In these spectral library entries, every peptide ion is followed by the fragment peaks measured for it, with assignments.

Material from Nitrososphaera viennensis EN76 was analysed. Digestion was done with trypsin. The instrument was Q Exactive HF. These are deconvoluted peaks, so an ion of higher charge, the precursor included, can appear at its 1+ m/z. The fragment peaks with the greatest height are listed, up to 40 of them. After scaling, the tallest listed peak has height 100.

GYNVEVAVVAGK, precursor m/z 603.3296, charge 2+
193.097:100 = a2, 772.456:98 = y8, 335.135:61 = b3, 87.056:59 = imm(N), 1206.474:57, 643.412:52 = y7, 186.124:50 = y2-H2O, 136.076:47 = imm(Y), 221.092:44 = b2, 544.345:44 = y6,
86.097:41, 374.239:37 = y4, 158.964:35, 871.524:31 = y9, 1164.484:30, 275.171:30 = y3, 1186.468:30, 399.224:25 = int(VEVA), 204.134:24 = y2, 129.102:23 = y1-H2O,
985.564:21 = y10, 473.308:16 = y5, 214.118:15 = int(NV), 270.181:14 = int(VAV), 240.134:14, 406.207:13, 147.113:12 = y1, 234.085:12, 300.155:12 = int(EVA), 498.290:12,
84.081:11 = imm(K-NH3), 754.443:10 = y8-H2O, 834.490:9, 595.234:9, 303.856:9, 229.118:9 = int(VE), 171.113:9 = int(VA), 169.097:8, 1184.494:8, 341.218:7 = int(AVVA)
ID confidence: 99%